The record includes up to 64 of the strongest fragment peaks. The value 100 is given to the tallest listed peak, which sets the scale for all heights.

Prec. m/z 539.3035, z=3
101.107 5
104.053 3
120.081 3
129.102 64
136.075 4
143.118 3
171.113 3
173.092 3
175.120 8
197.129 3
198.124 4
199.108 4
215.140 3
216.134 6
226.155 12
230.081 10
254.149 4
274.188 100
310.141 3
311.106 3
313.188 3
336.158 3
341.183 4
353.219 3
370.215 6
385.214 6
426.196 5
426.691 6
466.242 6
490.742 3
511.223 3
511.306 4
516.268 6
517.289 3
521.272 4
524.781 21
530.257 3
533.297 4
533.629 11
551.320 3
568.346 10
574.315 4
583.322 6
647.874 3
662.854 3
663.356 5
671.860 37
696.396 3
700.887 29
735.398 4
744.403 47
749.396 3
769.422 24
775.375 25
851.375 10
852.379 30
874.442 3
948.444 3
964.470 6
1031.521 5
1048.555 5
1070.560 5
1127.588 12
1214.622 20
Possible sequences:
* KSGPVVPPDRPPDVR	very high
Mods: none; Explained intensity: 53%; Bond coverage: 7 of 14; Residues whose order the peaks leave open: G3-V5, P7-R10, P11-D13
Peaks accounted for:
* 175.120 = y_1
* 274.188 = y_2
* 583.322 = y_5
* 1048.555 = y_9
* 524.781 = y_9^2+
* 574.315 = y_10^2+
* 700.887 = y_13^2+
* 744.403 = y_14^2+
* 216.134 = b_2
* 568.346 = b_6
* 517.289 = b_10^2+
* 671.860 = b_13^2+
* 1031.521 = y_9-NH3
* 516.268 = y_9-NH3^2+
* 735.398 = y_14-H2O^2+
* 198.124 = b_2-H2O
* 199.108 = b_2-NH3
* 551.320 = b_6-NH3
* 662.854 = b_13-H2O^2+
* 101.107 = a_1
* 533.297 = p-H2O^3+
* 533.629 = p-NH3^3+
* 197.129 = PV internal
* 254.149 = GPV internal
* 310.141 = PPD internal
* 341.183 = SGPV internal
* 353.219 = GPVV internal
* 466.242 = PPDR internal

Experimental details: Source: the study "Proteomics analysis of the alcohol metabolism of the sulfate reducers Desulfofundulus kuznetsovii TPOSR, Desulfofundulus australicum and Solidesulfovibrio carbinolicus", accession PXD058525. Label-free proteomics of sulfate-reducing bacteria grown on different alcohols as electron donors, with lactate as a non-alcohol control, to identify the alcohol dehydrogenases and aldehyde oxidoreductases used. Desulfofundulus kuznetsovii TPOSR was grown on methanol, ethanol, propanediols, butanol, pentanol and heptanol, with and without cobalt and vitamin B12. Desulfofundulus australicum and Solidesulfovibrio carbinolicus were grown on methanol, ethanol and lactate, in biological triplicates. The sample: organism: Desulfofundulus kuznetsovii; strain: TPOSR; material: cells; genotype: wild type; treatment: electron donor: lactate (control); dose: 20 mM; time: mid-exponential phase; setting: 55 °C. Peptides were generated by digestion with trypsin. MS/MS on Orbitrap Exploris 480, fragmentation by HCD.